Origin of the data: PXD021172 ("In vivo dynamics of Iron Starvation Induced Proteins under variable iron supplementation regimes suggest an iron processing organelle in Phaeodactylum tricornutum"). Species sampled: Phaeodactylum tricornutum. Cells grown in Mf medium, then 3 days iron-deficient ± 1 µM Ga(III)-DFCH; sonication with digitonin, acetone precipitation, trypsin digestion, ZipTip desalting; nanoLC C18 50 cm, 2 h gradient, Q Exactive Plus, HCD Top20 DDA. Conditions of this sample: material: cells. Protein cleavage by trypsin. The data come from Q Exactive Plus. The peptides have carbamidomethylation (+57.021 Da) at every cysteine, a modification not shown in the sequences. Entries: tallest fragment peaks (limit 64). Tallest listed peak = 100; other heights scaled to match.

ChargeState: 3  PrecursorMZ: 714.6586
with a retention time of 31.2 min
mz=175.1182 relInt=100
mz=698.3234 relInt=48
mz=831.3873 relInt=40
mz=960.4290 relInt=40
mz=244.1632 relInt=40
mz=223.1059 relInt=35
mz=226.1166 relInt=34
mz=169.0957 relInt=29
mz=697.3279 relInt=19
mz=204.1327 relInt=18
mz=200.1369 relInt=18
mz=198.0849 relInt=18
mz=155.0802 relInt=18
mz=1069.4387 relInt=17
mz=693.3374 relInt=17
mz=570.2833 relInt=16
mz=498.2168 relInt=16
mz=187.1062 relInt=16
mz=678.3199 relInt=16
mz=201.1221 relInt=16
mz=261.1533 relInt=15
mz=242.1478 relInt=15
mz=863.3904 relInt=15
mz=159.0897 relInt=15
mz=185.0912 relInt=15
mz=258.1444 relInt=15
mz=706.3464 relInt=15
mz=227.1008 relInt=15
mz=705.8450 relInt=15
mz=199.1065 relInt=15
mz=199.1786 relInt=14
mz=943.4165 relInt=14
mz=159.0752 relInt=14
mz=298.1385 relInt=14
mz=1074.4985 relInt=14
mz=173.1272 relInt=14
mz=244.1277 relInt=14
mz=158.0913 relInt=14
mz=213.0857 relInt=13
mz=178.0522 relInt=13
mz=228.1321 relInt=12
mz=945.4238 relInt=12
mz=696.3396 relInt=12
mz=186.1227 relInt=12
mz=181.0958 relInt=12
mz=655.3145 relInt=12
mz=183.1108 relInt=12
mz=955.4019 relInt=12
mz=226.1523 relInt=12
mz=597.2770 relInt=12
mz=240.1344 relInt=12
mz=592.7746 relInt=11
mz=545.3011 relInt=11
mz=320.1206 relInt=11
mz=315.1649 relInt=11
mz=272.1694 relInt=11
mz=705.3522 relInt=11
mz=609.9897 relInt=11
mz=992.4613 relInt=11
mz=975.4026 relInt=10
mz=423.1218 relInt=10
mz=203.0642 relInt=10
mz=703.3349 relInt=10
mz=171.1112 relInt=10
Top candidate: APEAEVQDDNIEDGNGNLNK (0.99)
Modifications: none; Monoisotopic mass: 2140.9509 Da; Error: +1.4 ppm; From protein: Uncharacterized protein (PHATRDRAFT_48315, B7G6Q2); Species: Phaeodactylum tricornutum; Observed mass: 2140.954 Da
Fragment ions:
mz=175.1182 relInt=100 id=?
mz=698.3234 relInt=48 id=?
mz=831.3873 relInt=40 id=y8
mz=960.4290 relInt=40 id=y9
mz=244.1632 relInt=40 id=?
mz=223.1059 relInt=35 id=?
mz=226.1166 relInt=34 id=?
mz=169.0957 relInt=29 id=b2
mz=697.3279 relInt=19 id=?
mz=204.1327 relInt=18 id=?
mz=200.1369 relInt=18 id=?
mz=198.0849 relInt=18 id=?
mz=155.0802 relInt=18 id=?
mz=1069.4387 relInt=17 id=b10
mz=693.3374 relInt=17 id=?
mz=570.2833 relInt=16 id=?
mz=498.2168 relInt=16 id=b5
mz=187.1062 relInt=16 id=?
mz=678.3199 relInt=16 id=?
mz=201.1221 relInt=16 id=?
mz=261.1533 relInt=15 id=y2
mz=242.1478 relInt=15 id=?
mz=863.3904 relInt=15 id=?
mz=159.0897 relInt=15 id=?
mz=185.0912 relInt=15 id=?
mz=258.1444 relInt=15 id=?
mz=706.3464 relInt=15 id=?
mz=227.1008 relInt=15 id=?
mz=705.8450 relInt=15 id=?
mz=199.1065 relInt=15 id=?
mz=199.1786 relInt=14 id=?
mz=943.4165 relInt=14 id=y9-NH3
mz=159.0752 relInt=14 id=?
mz=298.1385 relInt=14 id=b3
mz=1074.4985 relInt=14 id=?
mz=173.1272 relInt=14 id=?
mz=244.1277 relInt=14 id=y2-NH3
mz=158.0913 relInt=14 id=?
mz=213.0857 relInt=13 id=?
mz=178.0522 relInt=13 id=?
mz=228.1321 relInt=12 id=?
mz=945.4238 relInt=12 id=?
mz=696.3396 relInt=12 id=?
mz=186.1227 relInt=12 id=?
mz=181.0958 relInt=12 id=?
mz=655.3145 relInt=12 id=?
mz=183.1108 relInt=12 id=?
mz=955.4019 relInt=12 id=b9
mz=226.1523 relInt=12 id=?
mz=597.2770 relInt=12 id=b6
mz=240.1344 relInt=12 id=?
mz=592.7746 relInt=11 id=?
mz=545.3011 relInt=11 id=y5
mz=320.1206 relInt=11 id=?
mz=315.1649 relInt=11 id=?
mz=272.1694 relInt=11 id=?
mz=705.3522 relInt=11 id=?
mz=609.9897 relInt=11 id=?
mz=992.4613 relInt=11 id=?
mz=975.4026 relInt=10 id=?
mz=423.1218 relInt=10 id=?
mz=203.0642 relInt=10 id=?
mz=703.3349 relInt=10 id=?
mz=171.1112 relInt=10 id=?